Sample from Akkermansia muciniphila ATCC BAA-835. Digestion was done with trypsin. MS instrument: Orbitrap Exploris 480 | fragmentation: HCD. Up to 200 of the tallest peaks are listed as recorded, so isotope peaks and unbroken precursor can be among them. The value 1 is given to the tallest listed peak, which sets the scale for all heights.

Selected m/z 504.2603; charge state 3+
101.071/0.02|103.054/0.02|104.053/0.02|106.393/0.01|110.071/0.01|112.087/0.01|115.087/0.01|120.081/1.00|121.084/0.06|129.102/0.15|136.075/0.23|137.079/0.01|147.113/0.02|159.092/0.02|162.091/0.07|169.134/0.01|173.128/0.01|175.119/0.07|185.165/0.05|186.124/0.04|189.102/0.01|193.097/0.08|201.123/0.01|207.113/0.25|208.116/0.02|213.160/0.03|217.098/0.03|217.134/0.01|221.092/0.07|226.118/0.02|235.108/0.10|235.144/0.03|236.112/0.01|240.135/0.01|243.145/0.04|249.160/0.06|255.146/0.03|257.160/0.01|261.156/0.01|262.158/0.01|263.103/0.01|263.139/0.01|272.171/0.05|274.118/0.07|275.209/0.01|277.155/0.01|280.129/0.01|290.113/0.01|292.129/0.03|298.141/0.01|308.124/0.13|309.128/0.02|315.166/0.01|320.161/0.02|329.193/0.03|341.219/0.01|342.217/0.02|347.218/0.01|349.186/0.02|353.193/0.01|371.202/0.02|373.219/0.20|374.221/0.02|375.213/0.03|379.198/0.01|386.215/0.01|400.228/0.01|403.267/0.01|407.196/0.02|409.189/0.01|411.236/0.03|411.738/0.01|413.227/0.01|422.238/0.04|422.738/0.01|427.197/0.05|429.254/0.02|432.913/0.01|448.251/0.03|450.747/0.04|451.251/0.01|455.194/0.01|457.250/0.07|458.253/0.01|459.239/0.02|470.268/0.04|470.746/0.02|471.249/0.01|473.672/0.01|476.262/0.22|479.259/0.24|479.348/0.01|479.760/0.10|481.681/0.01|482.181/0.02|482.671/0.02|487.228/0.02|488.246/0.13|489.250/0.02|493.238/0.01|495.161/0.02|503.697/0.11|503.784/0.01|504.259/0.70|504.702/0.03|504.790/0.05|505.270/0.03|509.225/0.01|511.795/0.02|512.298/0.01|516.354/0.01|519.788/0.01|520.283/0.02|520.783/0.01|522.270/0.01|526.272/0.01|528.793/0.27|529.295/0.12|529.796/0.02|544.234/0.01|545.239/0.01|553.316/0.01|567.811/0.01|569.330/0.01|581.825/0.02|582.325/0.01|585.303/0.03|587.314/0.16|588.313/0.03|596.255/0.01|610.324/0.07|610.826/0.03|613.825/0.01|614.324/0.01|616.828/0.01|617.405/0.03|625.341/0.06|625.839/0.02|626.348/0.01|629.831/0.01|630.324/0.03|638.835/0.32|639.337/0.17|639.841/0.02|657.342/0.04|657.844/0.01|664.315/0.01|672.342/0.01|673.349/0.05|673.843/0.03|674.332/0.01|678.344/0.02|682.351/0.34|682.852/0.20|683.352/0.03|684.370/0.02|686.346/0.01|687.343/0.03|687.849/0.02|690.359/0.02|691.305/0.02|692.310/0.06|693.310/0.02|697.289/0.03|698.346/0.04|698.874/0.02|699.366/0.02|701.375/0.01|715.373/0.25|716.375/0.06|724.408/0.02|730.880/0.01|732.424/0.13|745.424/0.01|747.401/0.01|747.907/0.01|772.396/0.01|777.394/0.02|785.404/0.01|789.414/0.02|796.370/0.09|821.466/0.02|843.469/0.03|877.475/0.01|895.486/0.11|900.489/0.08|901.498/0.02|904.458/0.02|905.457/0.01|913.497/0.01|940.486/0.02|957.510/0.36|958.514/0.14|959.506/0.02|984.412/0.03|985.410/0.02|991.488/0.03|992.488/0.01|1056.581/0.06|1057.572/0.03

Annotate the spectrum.
175.119 = y1, 272.171 = y2, 373.219 = y3, 488.246 = y4, 587.314 = y5, 715.373 = y6, 843.469 = y7, 422.238 = y7^2+, 900.489 = y8, 450.747 = y8^2+, 957.510 = y9, 479.259 = y9^2+, 1056.581 = y10, 528.793 = y10^2+, 610.324 = y11^2+, 638.835 = y12^2+, 682.351 = y13^2+, 235.108 = b2, 292.129 = b3, 455.194 = b4, 255.146 = y2-NH3, 698.346 = y6-NH3, 349.186 = y6-H2O^2+, 940.486 = y9-NH3, 470.746 = y9-NH3^2+, 519.788 = y10-H2O^2+, 520.283 = y10-NH3^2+, 629.831 = y12-H2O^2+, 630.324 = y12-NH3^2+, 673.349 = y13-H2O^2+, 217.098 = b2-H2O, 274.118 = b3-H2O, 207.113 = a2, 427.197 = a4, 504.259 = precursor^3+, 186.124 = internal GK, 193.097 = internal GY-CO, 221.092 = internal GY, 235.144 = internal YV-CO, 243.145 = internal GGK, 257.160 = internal KQ, 263.139 = internal YV, 290.113 = internal SGY-H2O, 308.124 = internal SGY, 320.161 = internal GYV, 371.202 = internal GGKQ, 101.071 = imm Q, 112.087 = imm R-NH3, 120.081 = imm F, 136.075 = imm Y, 121.084 = imm F M+1, 137.079 = imm Y M+1, 208.116 = a2 M+1, 236.112 = b2 M+1, 309.128 = internal SGY M+1, 374.221 = y3 M+1, 422.738 = y7^2+ M+1, 451.251 = y8^2+ M+1, 471.249 = y9-NH3^2+ M+1, 479.760 = y9^2+ M+1, 489.250 = y4 M+1, 520.783 = y10-NH3^2+ M+1, 529.295 = y10^2+ M+1, 529.796 = y10^2+ M+2, 588.313 = y5 M+1, 610.826 = y11^2+ M+1, 639.337 = y12^2+ M+1, 639.841 = y12^2+ M+2, 682.852 = y13^2+ M+1, 683.352 = y13^2+ M+2, 716.375 = y6 M+1, 901.498 = y8 M+1, 958.514 = y9 M+1

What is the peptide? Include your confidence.
FSGYVGGKQVDTPR [firm]

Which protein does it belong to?
Large ribosomal subunit protein uL13 (rplM, B2URH4), residues 77 to 90.

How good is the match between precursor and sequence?
A theoretical m/z of 504.2598 puts the error at +1.0 ppm.

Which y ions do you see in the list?
y1, y2, y3, y4, y5, y6, y7, y8, y9, y10, y11, y12 and y13.